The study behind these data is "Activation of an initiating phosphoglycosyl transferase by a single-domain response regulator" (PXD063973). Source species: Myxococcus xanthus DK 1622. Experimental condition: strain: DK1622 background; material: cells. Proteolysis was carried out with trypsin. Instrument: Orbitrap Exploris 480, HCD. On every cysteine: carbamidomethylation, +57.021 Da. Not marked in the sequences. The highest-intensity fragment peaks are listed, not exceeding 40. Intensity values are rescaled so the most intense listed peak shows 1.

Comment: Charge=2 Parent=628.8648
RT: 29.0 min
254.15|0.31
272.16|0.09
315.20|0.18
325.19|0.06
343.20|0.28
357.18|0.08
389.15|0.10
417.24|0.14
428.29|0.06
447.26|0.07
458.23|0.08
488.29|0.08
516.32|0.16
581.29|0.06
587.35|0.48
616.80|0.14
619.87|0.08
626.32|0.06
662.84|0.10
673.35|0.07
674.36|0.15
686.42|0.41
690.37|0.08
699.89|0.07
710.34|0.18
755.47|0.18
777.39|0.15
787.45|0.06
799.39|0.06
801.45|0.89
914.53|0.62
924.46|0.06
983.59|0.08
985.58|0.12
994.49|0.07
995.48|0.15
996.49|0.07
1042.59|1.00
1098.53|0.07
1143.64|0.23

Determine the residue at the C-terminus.
Arginine, symbol R.

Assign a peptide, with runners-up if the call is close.
LTGALDVAVLER - almost certain, 99%

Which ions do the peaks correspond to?
254.15: b3-H2O, 272.16: b3, 315.20: a4, 325.19: b4-H2O, 343.20: b4, 417.24: y3, 516.32: y4, 587.35: y5, 619.87: precursor-H2O 2+, 686.42: y6, 801.45: y7, 914.53: y8, 985.58: y9, 1042.59: y10, 1143.64: y11

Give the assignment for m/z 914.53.
You are looking at y8 at m/z 914.53, which corresponds to the last 8 residues (LDVAVLER), charge 1+.

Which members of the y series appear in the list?
y3, y4, y5, y6, y7, y8, y9, y10 and y11.

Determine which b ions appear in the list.
b3 and b4.

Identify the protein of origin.
Non-ribosomal peptide synthase (MXAN_4601, Q1D3K4), residues 2847 to 2858.